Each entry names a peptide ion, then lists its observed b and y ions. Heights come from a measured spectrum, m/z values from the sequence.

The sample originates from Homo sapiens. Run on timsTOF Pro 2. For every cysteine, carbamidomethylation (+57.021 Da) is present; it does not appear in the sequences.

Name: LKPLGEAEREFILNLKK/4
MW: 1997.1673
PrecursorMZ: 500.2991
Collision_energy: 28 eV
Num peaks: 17
242.1863 57 b2
308.2130 60 y5^2
364.7551 68 y6^2
388.2918 51 y3
502.3347 46 y4
562.3090 76 b10^2
615.4188 78 y5
635.8431 61 b11^2
645.3824 89 y10^2
680.9010 69 y11^2
692.3852 62 b12^2
728.5029 65 y6
773.9330 71 y13^2
805.9487 61 b14^2
830.4750 100 y14^2
875.5713 48 y7
879.0015 81 y15^2

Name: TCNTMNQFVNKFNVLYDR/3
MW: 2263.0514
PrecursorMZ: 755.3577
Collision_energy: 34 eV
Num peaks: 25
262.0856 70 b2
290.1459 41 y2
453.2092 99 y3
477.1762 54 b4
527.7877 52 y8^2
566.2933 72 y4
584.8091 70 y9^2
608.2167 45 b5
634.3433 75 y10^2
665.3617 39 y5
707.8775 43 y11^2
771.9068 43 y12^2
779.4046 44 y6
828.9283 65 y13^2
849.8900 52 b14^2
850.3182 64 b7
894.4485 84 y14^2
926.4730 44 y7
944.9724 41 y15^2
997.3866 47 b8
1001.9938 100 y16^2
1082.0092 73 y17^2
1096.4551 7 b9
1168.6110 75 y9
1338.5929 48 b11

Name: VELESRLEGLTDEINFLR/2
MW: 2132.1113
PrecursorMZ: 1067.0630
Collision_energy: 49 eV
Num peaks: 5
791.4410 100 y6
956.5048 12 b8
1126.6102 58 b10
1342.6849 31 b12
1584.8115 46 b14

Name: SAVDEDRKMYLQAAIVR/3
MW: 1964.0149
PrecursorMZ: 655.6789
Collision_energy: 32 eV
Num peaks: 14
458.3085 100 y4
516.7426 96 b9^2
657.4042 68 y6
674.8977 81 y11^2
718.8456 93 b12^2
789.8827 60 b14^2
796.9325 59 y13^2
846.4247 64 b15^2
854.4460 70 y14^2
901.4374 84 b8
903.9802 90 y15^2
933.5516 85 y8
1195.5413 77 b10
1308.6252 69 b11

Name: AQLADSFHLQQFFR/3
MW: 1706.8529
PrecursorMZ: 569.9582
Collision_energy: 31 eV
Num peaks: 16
313.1870 28 b3
322.1874 45 y2
488.2616 100 y7^2
561.7958 55 y8^2
597.3143 38 y4
605.3118 69 y9^2
662.8253 60 y10^2
698.3439 65 y11^2
725.3729 59 y5
754.8859 61 y12^2
818.9152 45 y13^2
838.4570 25 y6
975.5159 40 y7
1122.5844 20 y8
1324.6433 18 y10
1395.6804 6 y11

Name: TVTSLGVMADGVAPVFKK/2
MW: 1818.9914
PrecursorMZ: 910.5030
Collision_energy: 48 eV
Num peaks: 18
302.1711 43 b3
389.2031 44 b4
502.2871 6 b5
559.3086 51 b6
618.3973 100 y5
658.3770 51 b7
689.4344 46 y6
789.4175 20 b8
845.5244 66 y8
960.5513 37 y9
975.4816 43 b10
1031.5884 23 y10
1162.6289 42 y11
1261.6973 58 y12
1318.7188 38 y13
1431.8029 24 y14
1518.8348 30 y15
1619.8826 18 y16

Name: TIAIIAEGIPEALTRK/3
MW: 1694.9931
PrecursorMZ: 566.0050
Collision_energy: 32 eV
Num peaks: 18
215.1390 35 b2
286.1761 36 b3
399.2602 47 b4
492.7955 67 y9^2
517.3456 41 y4
588.3828 23 y5
592.8353 59 y11^2
649.3774 53 y12^2
712.4240 21 b7
717.4254 66 y6
741.4379 57 y14^2
769.4454 44 b8
814.4781 100 y7
927.5622 34 y8
984.5837 42 y9
1113.6262 68 y10
1184.6633 40 y11
1297.7474 14 y12

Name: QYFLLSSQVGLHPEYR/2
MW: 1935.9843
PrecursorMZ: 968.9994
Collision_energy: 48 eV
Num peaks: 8
564.2776 91 y4
871.4421 100 y7
970.5105 84 y8
1066.5568 87 b9
1098.5691 71 y9
1185.6011 39 y10
1272.6332 62 y11
1385.7172 53 y12

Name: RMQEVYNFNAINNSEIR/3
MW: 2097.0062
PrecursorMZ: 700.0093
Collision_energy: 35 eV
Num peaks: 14
366.6854 100 y6^2
417.2456 72 y3
504.2776 94 y4
534.7502 64 b8^2
545.2501 61 b4
618.3206 78 y5
627.2902 97 b10^2
644.3185 52 b5
732.3635 65 y6
807.3818 57 b6
921.4247 57 b7
1068.4932 67 b8
1177.5961 54 y10
1253.5731 27 b10

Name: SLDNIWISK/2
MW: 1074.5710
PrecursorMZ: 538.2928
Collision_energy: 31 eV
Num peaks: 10
201.1234 93 b2
316.1503 41 b3
347.2289 37 y3
430.1932 100 b4
533.3082 96 y4
543.2773 52 b5
646.3923 83 y5
729.3566 20 b6
760.4352 35 y6
875.4622 56 y7

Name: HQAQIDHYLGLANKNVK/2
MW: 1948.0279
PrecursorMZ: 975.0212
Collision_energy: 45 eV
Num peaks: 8
266.1248 33 b2
488.3191 100 y4
693.3315 62 b6
830.3904 6 b7
993.4537 27 b8
1106.5377 21 b9
1371.7379 30 y12
1461.7234 60 b13

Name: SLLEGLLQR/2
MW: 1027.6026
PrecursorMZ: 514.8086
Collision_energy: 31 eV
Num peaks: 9
303.1775 34 y2
314.2074 17 b3
416.2616 66 y3
500.2715 22 b5
529.3456 21 y4
586.3671 100 y5
715.4097 47 y6
828.4938 70 y7
941.5778 8 y8

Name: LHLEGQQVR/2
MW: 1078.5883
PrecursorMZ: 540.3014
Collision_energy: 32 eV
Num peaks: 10
251.1503 29 b2
364.2343 27 b3
402.2459 12 y3
493.2769 16 b4
587.3260 52 y5
678.3569 7 b6
716.3686 54 y6
806.4155 13 b7
829.4526 100 y7
966.5115 24 y8

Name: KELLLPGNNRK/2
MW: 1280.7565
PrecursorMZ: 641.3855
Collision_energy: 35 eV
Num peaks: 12
258.1448 77 b2
371.2289 39 b3
484.3130 48 b4
588.3212 24 y5
597.3970 49 b5
685.3740 100 y6
694.4498 23 b6
798.4581 58 y7
911.5421 28 y8
1024.6262 25 y9
1135.6582 5 b10
1153.6688 23 y10